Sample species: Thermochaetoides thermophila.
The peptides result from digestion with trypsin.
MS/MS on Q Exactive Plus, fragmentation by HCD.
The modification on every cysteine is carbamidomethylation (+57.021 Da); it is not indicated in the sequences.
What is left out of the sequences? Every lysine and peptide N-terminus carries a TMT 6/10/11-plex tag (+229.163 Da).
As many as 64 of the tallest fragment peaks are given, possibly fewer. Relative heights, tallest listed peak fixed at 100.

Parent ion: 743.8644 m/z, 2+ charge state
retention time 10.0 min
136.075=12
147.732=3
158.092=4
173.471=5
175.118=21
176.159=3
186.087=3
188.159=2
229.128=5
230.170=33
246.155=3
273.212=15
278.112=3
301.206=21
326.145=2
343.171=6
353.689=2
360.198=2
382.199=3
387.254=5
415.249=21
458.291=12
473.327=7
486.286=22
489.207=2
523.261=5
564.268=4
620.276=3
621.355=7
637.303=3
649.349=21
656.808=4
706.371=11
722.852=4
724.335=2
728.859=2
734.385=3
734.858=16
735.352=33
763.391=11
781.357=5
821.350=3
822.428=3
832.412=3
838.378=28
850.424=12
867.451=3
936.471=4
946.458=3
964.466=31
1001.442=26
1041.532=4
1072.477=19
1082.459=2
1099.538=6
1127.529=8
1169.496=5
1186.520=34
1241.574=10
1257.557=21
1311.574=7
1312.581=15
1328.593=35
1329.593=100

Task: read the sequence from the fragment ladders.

Precursor m/z 743.8644 at 2+ works out to 1485.714 Da neutral mass.

y series, reading in from the C-terminus, initial value water plus a proton (19.018):
y1 175.118: +156.100 = R
y2 246.155: +71.037 = A
y3 360.198: +114.043 = N
y4 523.261: +163.063 = Y
y5 637.303: +114.042 = N
y6 724.335: +87.032 = S
y7 781.357: +57.022 = G
y8 838.378: +57.021 = G
y9 1001.442: +163.064 = Y
y10 1072.477: +71.035 = A
y11 1186.520: +114.043 = N
Last y ion to whole peptide (MH+): 300.20 = A with the terminal +229.16

b series, N-terminal end first, starting from the mass of a proton (1.007):
b1 301.206: +300.199 = A with the terminal +229.16
b2 415.249: +114.043 = N
b3 486.286: +71.037 = A
b4 649.349: +163.063 = Y
b5 706.371: +57.022 = G
b6 763.391: +57.020 = G
b7 850.424: +87.033 = S
b8 964.466: +114.042 = N
b9 1127.529: +163.063 = Y
b10 1241.574: +114.045 = N
MH+ - H2O - last b ion: 227.14 = a mass that would fit A + R, or L/I + N, or Q + V

The peptide assignment is ANAYGGSNYNAR, for which the calculated mass is 1485.716 Da.

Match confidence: confident, 99%
Interpreted peaks:
175.118: y1
246.155: y2
360.198: y3
523.261: y4
637.303: y5
724.335: y6
781.357: y7
838.378: y8
1001.442: y9
1072.477: y10
1186.520: y11
301.206: b1
415.249: b2
486.286: b3
649.349: b4
706.371: b5
763.391: b6
850.424: b7
964.466: b8
1127.529: b9
1241.574: b10
158.092: y1-NH3
229.128: y2-NH3
343.171: y3-NH3
620.276: y5-NH3
821.350: y8-NH3
1169.496: y11-NH3
832.412: b7-H2O
946.458: b8-H2O
273.212: a1
387.254: a2
458.291: a3
621.355: a4
822.428: a7
936.471: a8
1099.538: a9
734.858: parent-H2O++
735.352: parent-NH3++
186.087: internal NA
278.112: internal NY
136.075: immonium Y
230.170: intact tag